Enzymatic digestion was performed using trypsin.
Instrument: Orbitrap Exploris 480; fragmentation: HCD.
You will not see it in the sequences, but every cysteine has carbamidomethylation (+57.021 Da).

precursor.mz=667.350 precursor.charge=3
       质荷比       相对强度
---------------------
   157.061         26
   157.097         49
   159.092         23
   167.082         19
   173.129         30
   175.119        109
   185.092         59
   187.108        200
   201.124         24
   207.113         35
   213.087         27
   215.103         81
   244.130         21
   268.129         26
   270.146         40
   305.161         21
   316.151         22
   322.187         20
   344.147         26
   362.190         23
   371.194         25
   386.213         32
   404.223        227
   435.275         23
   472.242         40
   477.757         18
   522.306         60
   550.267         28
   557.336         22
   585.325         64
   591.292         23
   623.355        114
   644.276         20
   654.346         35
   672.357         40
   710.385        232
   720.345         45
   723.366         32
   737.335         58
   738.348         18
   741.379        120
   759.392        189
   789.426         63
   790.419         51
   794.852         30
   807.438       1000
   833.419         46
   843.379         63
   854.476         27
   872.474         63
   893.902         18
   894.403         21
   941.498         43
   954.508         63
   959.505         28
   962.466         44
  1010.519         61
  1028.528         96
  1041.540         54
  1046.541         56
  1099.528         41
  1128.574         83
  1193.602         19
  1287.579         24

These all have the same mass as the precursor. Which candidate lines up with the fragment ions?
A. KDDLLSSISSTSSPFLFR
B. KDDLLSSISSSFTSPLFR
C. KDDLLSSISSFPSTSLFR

C, i.e. KDDLLSSISSFPSTSLFR. Tally of matched b and y ions: 15 for A, 15 for B and 21 for C.

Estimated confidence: firm
Fragment annotation: {"y(1)": 175.119, "y(2)": 322.187, "y(3)": 435.275, "y(4)": 522.306, "y(5)": 623.355, "y(6)": 710.385, "y(7)": 807.438, "y(7)++": 404.223, "y(8)": 954.508, "y(8)++": 477.757, "y(9)": 1041.540, "y(10)": 1128.574, "b(2)": 244.130, "b(4)": 472.242, "b(5)": 585.325, "b(6)": 672.357, "b(7)": 759.392, "b(8)": 872.474, "b(9)": 959.505, "b(10)": 1046.541, "b(11)": 1193.602, "y(2)-NH3": 305.161, "y(7)-H2O": 789.426, "y(7)-NH3": 790.419, "b(6)-H2O": 654.346, "b(7)-H2O": 741.379, "b(7)-H2O++": 371.194, "b(9)-H2O": 941.498, "b(10)-H2O": 1028.528, "PS-CO internal": 157.097, "PS-H2O internal": 167.082, "LS-CO internal": 173.129, "PS internal": 185.092, "LS internal": 201.124, "DDL internal": 344.147}
Further peaks fit a co-eluting peptide: DVTPDWGMHELEAVMDR [z=3] - b(2) 215.103, b(3) 316.151, y(5) 591.292, y(7) 833.419, y(8) 962.466, y(9) 1099.528, y(11) 1287.579